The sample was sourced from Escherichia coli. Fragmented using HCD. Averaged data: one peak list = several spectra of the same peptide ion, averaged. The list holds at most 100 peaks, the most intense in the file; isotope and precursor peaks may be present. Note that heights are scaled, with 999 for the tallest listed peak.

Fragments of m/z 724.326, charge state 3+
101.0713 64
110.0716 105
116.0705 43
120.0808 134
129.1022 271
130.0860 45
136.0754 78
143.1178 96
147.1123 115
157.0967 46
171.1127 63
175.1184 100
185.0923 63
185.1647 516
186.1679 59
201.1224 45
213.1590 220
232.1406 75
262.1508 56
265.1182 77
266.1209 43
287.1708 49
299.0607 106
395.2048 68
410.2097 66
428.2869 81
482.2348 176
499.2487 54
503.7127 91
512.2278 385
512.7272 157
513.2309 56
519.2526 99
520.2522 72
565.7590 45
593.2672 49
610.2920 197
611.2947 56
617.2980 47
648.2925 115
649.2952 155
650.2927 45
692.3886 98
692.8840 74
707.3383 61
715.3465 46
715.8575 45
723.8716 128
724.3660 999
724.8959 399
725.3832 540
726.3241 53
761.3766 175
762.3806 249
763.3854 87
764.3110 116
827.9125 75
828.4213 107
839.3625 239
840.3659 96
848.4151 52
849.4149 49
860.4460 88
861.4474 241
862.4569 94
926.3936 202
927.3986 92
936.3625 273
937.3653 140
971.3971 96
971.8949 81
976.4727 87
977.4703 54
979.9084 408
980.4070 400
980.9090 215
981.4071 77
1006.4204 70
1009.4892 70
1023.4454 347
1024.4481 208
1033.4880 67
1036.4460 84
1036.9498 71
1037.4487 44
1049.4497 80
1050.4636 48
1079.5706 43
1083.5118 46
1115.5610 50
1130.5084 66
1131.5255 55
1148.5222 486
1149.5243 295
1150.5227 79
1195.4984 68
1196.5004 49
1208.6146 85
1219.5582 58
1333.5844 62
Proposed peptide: VLTDRFEN[Deamidated]GDPSNDQSYGR, probability 99%
Modified residues: deamidation on N8
Molecular formula: C90H135N27O36
Theoretical neutral mass: 2169.9563 Da
Source protein: Periplasmic alpha-amylase (malS, P25718)
Ion assignments: 101.0713 is immonium Q, 120.0808 is immonium F, 136.0754 is immonium Y, 157.0967 is int(PS-CO), 175.1184 is y1, 185.0923 is int(PS), 185.1647 is a2, 186.1679 is a2 isotope, 213.1590 is b2, 232.1406 is y2, 395.2048 is y3, 482.2348 is y4, 503.7127 is y9-NH3++, 512.2278 is y9++, 512.7272 is y9++ isotope, 513.2309 is y9++ 2nd isotope, 520.2522 is int(TDRF), 565.7590 is b10-H2O++, 593.2672 is y5-NH3, 610.2920 is y5, 611.2947 is y5 isotope, 839.3625 is y7, 840.3659 is y7 isotope, 861.4474 is b7, 862.4569 is b7 isotope, 926.3936 is y8, 927.3986 is y8 isotope, 971.3971 is y17-NH3++, 971.8949 is y17-NH3++ isotope, 976.4727 is b8, 977.4703 is b8 isotope, 979.9084 is y17++, 980.4070 is y17++ isotope, 980.9090 is y17++ 2nd isotope, 981.4071 is y17++ 3rd isotope, 1006.4204 is y9-NH3, 1023.4454 is y9, 1024.4481 is y9 isotope, 1033.4880 is b9, 1036.4460 is y18++, 1036.9498 is y18++ isotope, 1037.4487 is y18++ 2nd isotope, 1130.5084 is b10-H2O, 1131.5255 is b10-H2O isotope, 1148.5222 is b10, 1149.5243 is b10 isotope, 1150.5227 is b10 2nd isotope, 1195.4984 is y11, 1196.5004 is y11 isotope